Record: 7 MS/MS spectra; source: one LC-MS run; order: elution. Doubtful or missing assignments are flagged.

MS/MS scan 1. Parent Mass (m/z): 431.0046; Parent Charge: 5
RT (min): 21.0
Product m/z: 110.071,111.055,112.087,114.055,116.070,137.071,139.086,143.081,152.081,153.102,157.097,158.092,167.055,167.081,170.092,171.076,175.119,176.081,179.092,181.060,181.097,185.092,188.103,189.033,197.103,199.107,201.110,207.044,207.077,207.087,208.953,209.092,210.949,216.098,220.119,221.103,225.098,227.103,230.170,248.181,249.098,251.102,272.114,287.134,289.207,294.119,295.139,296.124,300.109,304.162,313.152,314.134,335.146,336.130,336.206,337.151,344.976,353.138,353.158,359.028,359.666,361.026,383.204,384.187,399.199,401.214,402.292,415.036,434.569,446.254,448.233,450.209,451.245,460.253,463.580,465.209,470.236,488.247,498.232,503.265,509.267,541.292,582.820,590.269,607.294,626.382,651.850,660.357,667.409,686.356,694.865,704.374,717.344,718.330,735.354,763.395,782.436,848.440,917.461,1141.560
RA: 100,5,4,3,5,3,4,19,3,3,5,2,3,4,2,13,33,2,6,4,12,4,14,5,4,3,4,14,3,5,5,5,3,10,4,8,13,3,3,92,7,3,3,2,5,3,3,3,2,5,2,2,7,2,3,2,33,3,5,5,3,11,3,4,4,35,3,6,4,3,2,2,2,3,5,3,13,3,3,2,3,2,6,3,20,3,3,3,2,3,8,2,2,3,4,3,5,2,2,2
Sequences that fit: {"[+229.1629]-NTPSQHSHSIQHS[+79.9663]PER": "good"}
Theoretical neutral mass: 2149.9857 Da
Peak identities:
  110.071 Imm-H
  112.087 Imm-R-17
  158.092 y1-17
  175.119 y1
  201.110 y3^2+
  230.170 whole tag
  287.134 y2-17
  295.139 PSQ-18 internal
  304.162 y2
  313.152 PSQ internal
  335.146 SQH-18 internal
  353.138 y5^2+
  353.158 SQH internal
  383.204 y3-18
  384.187 y3-17
  401.214 y3
  450.209 PSQH internal
  470.236 y4-98
  607.294 y5-98
  735.354 y6-98
  848.440 y7-98

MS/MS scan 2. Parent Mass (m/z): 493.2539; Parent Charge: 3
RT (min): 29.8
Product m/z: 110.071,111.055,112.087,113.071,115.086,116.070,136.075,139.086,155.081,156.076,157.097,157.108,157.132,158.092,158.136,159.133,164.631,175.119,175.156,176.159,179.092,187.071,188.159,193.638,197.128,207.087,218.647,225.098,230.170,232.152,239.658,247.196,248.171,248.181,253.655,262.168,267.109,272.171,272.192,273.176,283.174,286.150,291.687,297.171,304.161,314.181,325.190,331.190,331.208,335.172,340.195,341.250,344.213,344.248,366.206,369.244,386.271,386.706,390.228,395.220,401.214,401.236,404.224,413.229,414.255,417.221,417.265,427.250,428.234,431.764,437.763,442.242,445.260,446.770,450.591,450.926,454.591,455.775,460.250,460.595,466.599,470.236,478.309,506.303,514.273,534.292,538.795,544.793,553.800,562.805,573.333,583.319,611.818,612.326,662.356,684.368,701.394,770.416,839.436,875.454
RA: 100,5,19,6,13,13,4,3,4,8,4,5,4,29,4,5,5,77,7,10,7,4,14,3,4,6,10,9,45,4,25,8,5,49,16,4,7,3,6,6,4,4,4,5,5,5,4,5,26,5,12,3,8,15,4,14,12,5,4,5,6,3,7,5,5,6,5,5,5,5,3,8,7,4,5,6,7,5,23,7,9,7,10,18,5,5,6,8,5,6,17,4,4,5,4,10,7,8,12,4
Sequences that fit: {"[+229.1629]-RHSS[+79.9663]QIEGVR": "good"}
Theoretical neutral mass: 1476.7401 Da
Peak identities:
  110.071 Imm-H
  112.087 Imm-R-17
  157.097 GV internal
  157.108 y1-18
  158.092 y1-17
  175.119 y1
  187.071 EG internal
  193.638 b1^2+
  207.087 HS-18 internal
  225.098 HS internal
  230.170 whole tag
  253.655 b2-17^2+
  262.168 b2^2+
  297.171 b3-17^2+
  314.181 y3-17
  331.208 y3
  340.195 b4-98^2+
  386.271 b1
  404.224 b5-98^2+
  442.242 y4-18
  460.250 y4
  460.595 parent-98^3+
  506.303 b2-17
  553.800 b8-98^2+
  573.333 y5
  684.368 y6-17
  701.394 y6
  770.416 y7-98

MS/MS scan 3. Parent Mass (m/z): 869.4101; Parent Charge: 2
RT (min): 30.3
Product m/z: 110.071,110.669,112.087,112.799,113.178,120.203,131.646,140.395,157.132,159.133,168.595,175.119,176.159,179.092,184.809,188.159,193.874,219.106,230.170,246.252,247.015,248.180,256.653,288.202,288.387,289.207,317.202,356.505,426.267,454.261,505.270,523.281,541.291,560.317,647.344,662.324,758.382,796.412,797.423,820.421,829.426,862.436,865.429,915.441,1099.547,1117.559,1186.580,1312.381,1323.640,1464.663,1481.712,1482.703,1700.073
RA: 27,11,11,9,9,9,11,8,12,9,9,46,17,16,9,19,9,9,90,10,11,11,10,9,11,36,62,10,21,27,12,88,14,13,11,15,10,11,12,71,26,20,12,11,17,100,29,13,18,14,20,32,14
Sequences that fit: {"[+229.1629]-SHS[+79.9663]PSASQSGSQLR": "fair", "[+229.1629]-SHSPS[+79.9663]ASQSGSQLR": "speculative", "[+229.1629]-SHSPSAS[+79.9663]QSGSQLR": "speculative"}
Positional isomers that this scan does not fully resolve.
Peak identities (top candidate):
  110.071 Imm-H
  112.087 Imm-R-17
  175.119 y1
  230.170 whole tag
  288.202 y2
  289.207 a1
  317.202 b1
  426.267 a2
  454.261 b2
  523.281 b3-98
  560.317 y5
  647.344 y6
  662.324 y13-98^2+
  758.382 y7-17
  820.421 parent-98^2+
  862.436 y8
  865.429 b7-98
  1099.547 y11-18
  1117.559 y11
  1186.580 y12-98
  1323.640 y13-98

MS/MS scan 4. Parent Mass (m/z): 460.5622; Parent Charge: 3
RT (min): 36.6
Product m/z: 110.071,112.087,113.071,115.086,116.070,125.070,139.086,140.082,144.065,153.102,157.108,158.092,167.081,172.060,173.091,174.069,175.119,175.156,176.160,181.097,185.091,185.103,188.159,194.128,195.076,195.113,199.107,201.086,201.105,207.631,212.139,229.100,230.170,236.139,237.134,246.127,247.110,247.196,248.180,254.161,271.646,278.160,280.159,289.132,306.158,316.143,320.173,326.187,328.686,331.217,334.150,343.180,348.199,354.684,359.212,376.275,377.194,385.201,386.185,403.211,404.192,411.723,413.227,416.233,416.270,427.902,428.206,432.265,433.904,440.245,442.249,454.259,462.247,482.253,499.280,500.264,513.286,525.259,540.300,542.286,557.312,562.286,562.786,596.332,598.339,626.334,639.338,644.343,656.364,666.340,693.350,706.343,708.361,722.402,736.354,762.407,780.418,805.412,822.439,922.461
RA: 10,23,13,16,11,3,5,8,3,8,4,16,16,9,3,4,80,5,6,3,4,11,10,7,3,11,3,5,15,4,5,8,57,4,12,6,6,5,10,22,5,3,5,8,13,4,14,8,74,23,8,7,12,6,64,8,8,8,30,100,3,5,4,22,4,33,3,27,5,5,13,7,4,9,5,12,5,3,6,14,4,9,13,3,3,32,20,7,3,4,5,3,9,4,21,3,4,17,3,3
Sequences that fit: {"[+229.1629]-ETPS[+79.9663]PRPMR": "firm"}
Theoretical neutral mass: 1378.6631 Da
Peak identities:
  112.087 Imm-R-17
  157.108 y1-18
  158.092 y1-17
  175.119 y1
  181.097 TP-18 internal
  199.107 TP internal
  201.105 PM-28 internal
  229.100 PM internal
  230.170 whole tag
  254.161 PR internal
  271.646 y4-17^2+
  280.159 y4^2+
  289.132 y2-17
  306.158 y2
  320.173 y5-17^2+
  328.686 y5^2+
  331.217 a1
  359.212 b1
  385.201 y3-18
  386.185 y3-17
  403.211 y3
  411.723 y7-98^2+
  427.902 parent-98^3+
  432.265 a2
  440.245 b6-98^2+
  442.249 b2-18
  462.247 y8-98^2+
  482.253 PRPM internal
  542.286 y4-17
  557.312 b3
  626.334 b4-98
  639.338 y5-17
  656.364 y5
  822.439 y7-98

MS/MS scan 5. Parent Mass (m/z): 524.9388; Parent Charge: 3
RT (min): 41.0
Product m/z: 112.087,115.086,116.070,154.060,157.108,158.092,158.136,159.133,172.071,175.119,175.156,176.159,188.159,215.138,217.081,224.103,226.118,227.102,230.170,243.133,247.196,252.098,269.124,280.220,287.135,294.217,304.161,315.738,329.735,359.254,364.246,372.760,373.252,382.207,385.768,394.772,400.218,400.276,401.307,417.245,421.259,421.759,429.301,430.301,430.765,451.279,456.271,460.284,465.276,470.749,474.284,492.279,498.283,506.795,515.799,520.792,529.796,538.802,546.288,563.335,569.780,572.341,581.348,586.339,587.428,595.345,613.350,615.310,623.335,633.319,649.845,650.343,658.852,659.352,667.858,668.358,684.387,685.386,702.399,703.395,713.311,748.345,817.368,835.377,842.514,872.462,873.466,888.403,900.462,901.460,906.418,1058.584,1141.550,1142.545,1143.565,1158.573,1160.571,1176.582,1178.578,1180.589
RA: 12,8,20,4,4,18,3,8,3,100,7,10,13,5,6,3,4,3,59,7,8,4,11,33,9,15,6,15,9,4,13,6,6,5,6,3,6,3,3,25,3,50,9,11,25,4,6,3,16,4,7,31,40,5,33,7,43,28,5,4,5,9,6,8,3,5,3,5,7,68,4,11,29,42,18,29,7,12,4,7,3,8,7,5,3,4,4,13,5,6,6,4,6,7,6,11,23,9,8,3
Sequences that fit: {"[+229.1629]-K[+229.1629]AS[+79.9663]DSELER": "firm"}
Theoretical neutral mass: 1571.7962 Da
Peak identities:
  112.087 Imm-R-17
  157.108 y1-18
  158.092 y1-17
  175.119 y1
  230.170 whole tag
  287.135 y2-17
  294.217 b1^2+
  304.161 y2
  329.735 b2^2+
  364.246 b3-98^2+
  400.218 y3-17
  417.245 y3
  421.759 b4-98^2+
  465.276 b5-98^2+
  470.749 b4^2+
  492.279 parent-98^3+
  529.796 b6-98^2+
  546.288 y4
  569.780 b6-18^2+
  586.339 b7-98^2+
  587.428 b1
  615.310 y5-18
  633.319 y5
  748.345 y6
  817.368 y7-98
  842.514 b4-98
  888.403 y8-98
  1058.584 b6-98

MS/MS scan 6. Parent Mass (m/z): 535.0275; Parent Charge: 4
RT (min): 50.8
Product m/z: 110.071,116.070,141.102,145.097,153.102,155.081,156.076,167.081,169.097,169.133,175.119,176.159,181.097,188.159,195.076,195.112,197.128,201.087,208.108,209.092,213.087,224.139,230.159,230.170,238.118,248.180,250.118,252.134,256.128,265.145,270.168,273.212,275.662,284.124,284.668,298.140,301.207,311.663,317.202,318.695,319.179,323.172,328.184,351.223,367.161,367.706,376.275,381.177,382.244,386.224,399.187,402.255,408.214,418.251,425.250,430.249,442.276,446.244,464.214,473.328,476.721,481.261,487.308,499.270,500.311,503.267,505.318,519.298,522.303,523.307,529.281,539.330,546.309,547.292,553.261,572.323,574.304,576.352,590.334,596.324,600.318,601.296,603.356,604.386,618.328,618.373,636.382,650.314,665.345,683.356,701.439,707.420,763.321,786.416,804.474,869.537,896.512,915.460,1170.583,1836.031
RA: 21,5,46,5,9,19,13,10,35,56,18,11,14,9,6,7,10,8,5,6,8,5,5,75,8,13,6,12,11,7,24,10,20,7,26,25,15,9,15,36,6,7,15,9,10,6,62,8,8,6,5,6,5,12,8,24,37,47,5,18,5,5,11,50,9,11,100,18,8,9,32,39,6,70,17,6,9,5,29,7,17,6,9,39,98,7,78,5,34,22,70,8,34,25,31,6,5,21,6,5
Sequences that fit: {"[+229.1629]-SETAPAETAT[+79.9663]PAPVEK[+229.1629]": "fair", "[+229.1629]-SETAPAET[+79.9663]ATPAPVEK[+229.1629]": "speculative"}
Positional isomers that this scan does not fully resolve.
Peak identities (top candidate):
  230.170 whole tag
  298.140 PAE internal
  317.202 b1
  351.223 y4^2+
  376.275 y1
  399.187 ETAP internal
  418.251 a2
  446.244 b2
  487.308 y2-18
  505.318 y2
  519.298 a3
  529.281 b3-18
  547.292 b3
  590.334 a4
  600.318 b4-18
  604.386 y3
  618.328 b4
  701.439 y4
  786.416 b6
  915.460 b7
  1170.583 b10-98

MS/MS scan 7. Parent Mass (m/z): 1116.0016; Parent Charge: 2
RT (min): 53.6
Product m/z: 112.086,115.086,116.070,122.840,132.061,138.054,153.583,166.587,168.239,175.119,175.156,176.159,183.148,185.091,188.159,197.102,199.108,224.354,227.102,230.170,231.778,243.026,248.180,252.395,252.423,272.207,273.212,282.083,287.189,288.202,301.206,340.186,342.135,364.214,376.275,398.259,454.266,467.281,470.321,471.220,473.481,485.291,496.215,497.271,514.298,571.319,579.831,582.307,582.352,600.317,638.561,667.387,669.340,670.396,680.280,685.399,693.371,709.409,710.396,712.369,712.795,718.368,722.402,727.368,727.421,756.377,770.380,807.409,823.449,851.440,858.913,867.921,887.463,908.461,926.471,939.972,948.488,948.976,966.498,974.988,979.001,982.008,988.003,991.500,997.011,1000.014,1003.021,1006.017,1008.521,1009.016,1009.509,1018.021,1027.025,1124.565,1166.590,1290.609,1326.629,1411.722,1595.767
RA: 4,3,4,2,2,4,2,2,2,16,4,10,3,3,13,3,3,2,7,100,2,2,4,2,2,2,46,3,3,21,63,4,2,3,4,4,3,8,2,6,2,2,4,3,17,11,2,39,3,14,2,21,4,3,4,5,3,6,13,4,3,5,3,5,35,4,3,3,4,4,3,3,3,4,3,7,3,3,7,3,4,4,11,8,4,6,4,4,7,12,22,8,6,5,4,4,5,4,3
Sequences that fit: {"[+229.1629]-APS[+79.9663]DSSLGT[+79.9663]PSDGRPELR": "tentative", "[+229.1629]-APSDS[+79.9663]SLGT[+79.9663]PSDGRPELR": "speculative", "[+229.1629]-APSDSS[+79.9663]LGT[+79.9663]PSDGRPELR": "speculative"}
Positional isomers that this scan does not fully resolve.
Peak identities (top candidate):
  112.086 Imm-R-17
  175.119 y1
  185.091 PS internal
  199.108 PE-28 internal
  227.102 PE internal
  230.170 whole tag
  273.212 a1
  288.202 y2
  301.206 b1
  340.186 PEL internal
  398.259 b2
  467.281 b3-98
  497.271 y4-17
  514.298 y4
  582.307 b4-98
  669.340 b5-98
  670.396 y5
  680.280 b4
  709.409 y6-18
  710.396 y6-17
  727.368 y14-98^2+
  727.421 y6
  756.377 b6-98
  926.471 b8-98
  1008.521 y9-18
  1009.509 y9-17
  1166.590 y11-98

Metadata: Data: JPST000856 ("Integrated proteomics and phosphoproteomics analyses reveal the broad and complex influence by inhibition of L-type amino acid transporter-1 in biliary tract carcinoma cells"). The material is from Homo sapiens. Four biliary tract cancer cell lines were treated with the LAT1-specific inhibitor JPH203 to examine changes in protein expression and phosphorylation signalling. Treated and control samples of each cell line were labelled with tandem mass tags and analysed as whole proteome and as IMAC-enriched phosphoproteome, each labelled set split into several fractions. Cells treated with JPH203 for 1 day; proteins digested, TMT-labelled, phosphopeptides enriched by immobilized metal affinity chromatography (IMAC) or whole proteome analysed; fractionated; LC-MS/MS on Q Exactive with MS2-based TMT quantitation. Sample details: strain: KKU-213; material: biliary tract cancer cells; extract: IMAC phosphopeptide enrichment. Protease used: trypsin. The mass spectrometer was Q Exactive.